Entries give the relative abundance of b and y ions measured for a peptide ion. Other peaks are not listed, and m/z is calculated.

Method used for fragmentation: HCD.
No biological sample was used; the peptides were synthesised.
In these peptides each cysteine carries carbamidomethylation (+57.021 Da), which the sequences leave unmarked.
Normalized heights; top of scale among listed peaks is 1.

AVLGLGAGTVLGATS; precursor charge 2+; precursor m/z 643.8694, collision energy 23
mz = 106.0499 relInt = 0.08 label = y1
mz = 171.1128 relInt = 0.27 label = b2
mz = 207.0975 relInt = 1.00 label = y2
mz = 278.1347 relInt = 0.04 label = y3
mz = 284.1969 relInt = 0.24 label = b3
mz = 335.1561 relInt = 0.11 label = y4
mz = 341.2183 relInt = 0.35 label = b4
mz = 448.2402 relInt = 0.26 label = y5
mz = 454.3024 relInt = 0.46 label = b5
mz = 511.3239 relInt = 0.11 label = b6
mz = 547.3086 relInt = 0.10 label = y6
mz = 582.3610 relInt = 0.32 label = b7
mz = 639.3824 relInt = 0.07 label = b8
mz = 648.3563 relInt = 0.03 label = y7
mz = 705.3777 relInt = 0.10 label = y8
mz = 740.4301 relInt = 0.12 label = b9
mz = 776.4149 relInt = 0.04 label = y9
mz = 833.4363 relInt = 0.23 label = y10
mz = 839.4985 relInt = 0.15 label = b10
mz = 946.5204 relInt = 0.03 label = y11
mz = 952.5826 relInt = 0.18 label = b11
mz = 1003.5419 relInt = 0.12 label = y12
mz = 1009.6041 relInt = 0.21 label = b12
mz = 1080.6411 relInt = 0.32 label = b13
mz = 1116.6259 relInt = 0.02 label = y13

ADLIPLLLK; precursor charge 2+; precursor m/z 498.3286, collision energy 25
mz = 147.1128 relInt = 0.01 label = y1
mz = 187.0713 relInt = 0.12 label = b2
mz = 260.1969 relInt = 0.02 label = y2
mz = 292.2125 relInt = 0.03 label = y5²⁺
mz = 300.1554 relInt = 0.42 label = b3
mz = 373.2809 relInt = 0.02 label = y3
mz = 405.2966 relInt = 0.02 label = y7²⁺
mz = 413.2395 relInt = 0.10 label = b4
mz = 583.4178 relInt = 1.00 label = y5
mz = 696.5018 relInt = 0.24 label = y6
mz = 809.5859 relInt = 0.22 label = y7
mz = 924.6129 relInt = 0.04 label = y8

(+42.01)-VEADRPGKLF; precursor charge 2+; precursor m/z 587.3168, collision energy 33
mz = 166.0863 relInt = 0.31 label = y1
mz = 271.1288 relInt = 0.50 label = b2
mz = 279.1703 relInt = 0.41 label = y2
mz = 342.1660 relInt = 0.07 label = b3
mz = 359.2239 relInt = 0.14 label = y6²⁺
mz = 407.2653 relInt = 0.04 label = y3
mz = 452.2560 relInt = 0.14 label = y8²⁺
mz = 504.7773 relInt = 0.88 label = b9²⁺
mz = 516.7773 relInt = 0.41 label = y9²⁺
mz = 561.3395 relInt = 0.13 label = y5
mz = 613.2940 relInt = 0.31 label = b5
mz = 717.4406 relInt = 0.19 label = y6
mz = 767.3682 relInt = 0.09 label = b7
mz = 832.4676 relInt = 0.39 label = y7
mz = 895.4632 relInt = 1.00 label = b8
mz = 903.5047 relInt = 0.71 label = y8
mz = 1008.5472 relInt = 0.08 label = b9
mz = 1032.5472 relInt = 0.89 label = y9

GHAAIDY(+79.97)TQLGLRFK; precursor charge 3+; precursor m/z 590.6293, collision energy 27
mz = 147.1128 relInt = 0.03 label = y1
mz = 195.0876 relInt = 0.52 label = b2
mz = 266.1248 relInt = 0.19 label = b3
mz = 294.1812 relInt = 0.04 label = y2
mz = 310.6976 relInt = 0.03 label = y5²⁺
mz = 337.1619 relInt = 0.09 label = b4
mz = 367.2396 relInt = 0.09 label = y6²⁺
mz = 404.6549 relInt = 0.04 label = b7²⁺
mz = 431.2689 relInt = 0.02 label = y7²⁺
mz = 450.2459 relInt = 0.03 label = b5
mz = 450.2823 relInt = 0.04 label = y3
mz = 455.1787 relInt = 0.06 label = b8²⁺
mz = 481.7927 relInt = 0.03 label = y8²⁺
mz = 519.2081 relInt = 0.05 label = b9²⁺
mz = 563.3664 relInt = 0.06 label = y4
mz = 565.2729 relInt = 0.08 label = b6
mz = 575.7501 relInt = 0.03 label = b10²⁺
mz = 603.3076 relInt = 0.08 label = y9²⁺
mz = 620.3879 relInt = 0.52 label = y5
mz = 660.8210 relInt = 0.11 label = y10²⁺
mz = 717.3630 relInt = 0.23 label = y11²⁺
mz = 733.4719 relInt = 0.25 label = y6
mz = 738.8534 relInt = 0.03 label = b13²⁺
mz = 752.8816 relInt = 0.45 label = y12²⁺
mz = 788.4001 relInt = 1.00 label = y13²⁺
mz = 808.3026 relInt = 0.10 label = b7
mz = 812.3876 relInt = 0.04 label = b14²⁺
mz = 861.5305 relInt = 0.07 label = y7
mz = 909.3502 relInt = 0.06 label = b8
mz = 962.5782 relInt = 0.03 label = y8
mz = 1037.4088 relInt = 0.11 label = b9
mz = 1205.6078 relInt = 0.01 label = y9
mz = 1207.5143 relInt = 0.01 label = b11
mz = 1320.6348 relInt = 0.03 label = y10

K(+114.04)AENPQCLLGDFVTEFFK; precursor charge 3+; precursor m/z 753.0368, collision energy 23
mz = 147.1128 relInt = 0.06 label = y1
mz = 294.1812 relInt = 0.08 label = y2
mz = 314.1823 relInt = 0.03 label = b2
mz = 327.6639 relInt = 0.03 label = b5²⁺
mz = 336.1736 relInt = 0.13 label = y5²⁺
mz = 391.6932 relInt = 0.11 label = b6²⁺
mz = 441.2496 relInt = 0.09 label = y3
mz = 443.2249 relInt = 0.07 label = b3
mz = 459.2420 relInt = 0.02 label = y7²⁺
mz = 471.7085 relInt = 0.44 label = b7²⁺
mz = 516.7555 relInt = 0.01 label = y8²⁺
mz = 528.2505 relInt = 0.65 label = b8²⁺
mz = 557.2678 relInt = 0.22 label = b4
mz = 570.2922 relInt = 0.08 label = y4
mz = 584.7926 relInt = 0.61 label = b9²⁺
mz = 601.8082 relInt = 0.12 label = y10²⁺
mz = 613.3033 relInt = 0.17 label = b10²⁺
mz = 654.3206 relInt = 0.02 label = b5
mz = 658.3503 relInt = 0.05 label = y11²⁺
mz = 670.8168 relInt = 0.11 label = b11²⁺
mz = 671.3399 relInt = 0.29 label = y5
mz = 738.3656 relInt = 0.08 label = y12²⁺
mz = 744.3510 relInt = 0.11 label = b12²⁺
mz = 770.4083 relInt = 0.19 label = y6
mz = 782.3792 relInt = 0.14 label = b6
mz = 793.8852 relInt = 0.06 label = b13²⁺
mz = 844.4091 relInt = 0.03 label = b14²⁺
mz = 850.9213 relInt = 0.11 label = y14²⁺
mz = 907.9427 relInt = 0.02 label = y15²⁺
mz = 908.9304 relInt = 0.02 label = b15²⁺
mz = 917.4767 relInt = 0.17 label = y7
mz = 942.4098 relInt = 0.12 label = b7
mz = 982.4645 relInt = 0.02 label = b16²⁺
mz = 1032.5037 relInt = 0.19 label = y8
mz = 1055.4939 relInt = 0.20 label = b8
mz = 1055.9988 relInt = 0.01 label = b17²⁺
mz = 1089.5251 relInt = 1.00 label = y9
mz = 1168.5779 relInt = 0.02 label = b9
mz = 1202.6093 relInt = 0.31 label = y10
mz = 1315.6932 relInt = 0.08 label = y11
mz = 1340.6263 relInt = 0.01 label = b11
mz = 1475.7239 relInt = 0.06 label = y12

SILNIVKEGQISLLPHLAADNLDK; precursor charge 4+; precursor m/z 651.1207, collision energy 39
mz = 147.1128 relInt = 0.26 label = y1
mz = 201.1234 relInt = 1.00 label = b2
mz = 262.1397 relInt = 0.34 label = y2
mz = 314.2074 relInt = 0.18 label = b3
mz = 375.2238 relInt = 0.08 label = y3
mz = 489.2667 relInt = 0.24 label = y4
mz = 498.7591 relInt = 0.27 label = y9²⁺
mz = 541.3344 relInt = 0.03 label = b5
mz = 547.2855 relInt = 0.47 label = y10²⁺
mz = 603.8275 relInt = 0.04 label = y11²⁺
mz = 604.2937 relInt = 0.14 label = y5
mz = 654.6934 relInt = 0.05 label = y18³⁺
mz = 660.3695 relInt = 0.02 label = y12²⁺
mz = 675.3308 relInt = 0.21 label = y6
mz = 687.7161 relInt = 0.03 label = y19³⁺
mz = 703.8856 relInt = 0.07 label = y13²⁺
mz = 746.3679 relInt = 0.52 label = y7
mz = 760.4276 relInt = 0.67 label = y14²⁺
mz = 852.9676 relInt = 0.03 label = y16²⁺
mz = 859.4520 relInt = 0.45 label = y8
mz = 917.4889 relInt = 0.04 label = y17²⁺
mz = 981.5364 relInt = 0.04 label = y18²⁺
mz = 996.5109 relInt = 0.19 label = y9
mz = 1031.0706 relInt = 0.02 label = y19²⁺
mz = 1082.6205 relInt = 0.06 label = b10
mz = 1093.5636 relInt = 0.73 label = y10
mz = 1206.6477 relInt = 0.09 label = y11
mz = 1319.7318 relInt = 0.03 label = y12
mz = 1406.7638 relInt = 0.08 label = y13
mz = 1519.8479 relInt = 0.02 label = y14

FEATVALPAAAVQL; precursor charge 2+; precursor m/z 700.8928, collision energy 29
mz = 132.1019 relInt = 0.07 label = y1
mz = 260.1605 relInt = 0.48 label = y2
mz = 277.1183 relInt = 0.30 label = b2
mz = 348.1554 relInt = 0.20 label = b3
mz = 359.2289 relInt = 0.09 label = y3
mz = 430.2660 relInt = 0.03 label = y4
mz = 449.2031 relInt = 0.07 label = b4
mz = 501.3031 relInt = 0.03 label = y5
mz = 548.2715 relInt = 0.07 label = b5
mz = 619.3086 relInt = 0.18 label = b6
mz = 669.3930 relInt = 1.00 label = y7
mz = 732.3926 relInt = 0.21 label = b7
mz = 782.4771 relInt = 0.09 label = y8
mz = 900.4825 relInt = 0.05 label = b9
mz = 971.5197 relInt = 0.09 label = b10
mz = 1042.5568 relInt = 0.13 label = b11
mz = 1141.6252 relInt = 0.03 label = b12

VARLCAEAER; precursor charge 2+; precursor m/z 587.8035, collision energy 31
mz = 171.1128 relInt = 0.17 label = b2
mz = 175.1190 relInt = 1.00 label = y1
mz = 327.2139 relInt = 0.21 label = b3
mz = 375.1987 relInt = 0.51 label = y3
mz = 502.7507 relInt = 0.19 label = y8²⁺
mz = 504.2412 relInt = 0.08 label = y4
mz = 538.2693 relInt = 0.08 label = y9²⁺
mz = 575.2784 relInt = 0.17 label = y5
mz = 671.3657 relInt = 0.11 label = b6
mz = 735.3090 relInt = 0.49 label = y6
mz = 800.4083 relInt = 0.63 label = b7
mz = 848.3931 relInt = 0.52 label = y7
mz = 871.4454 relInt = 0.25 label = b8
mz = 1000.4880 relInt = 0.81 label = b9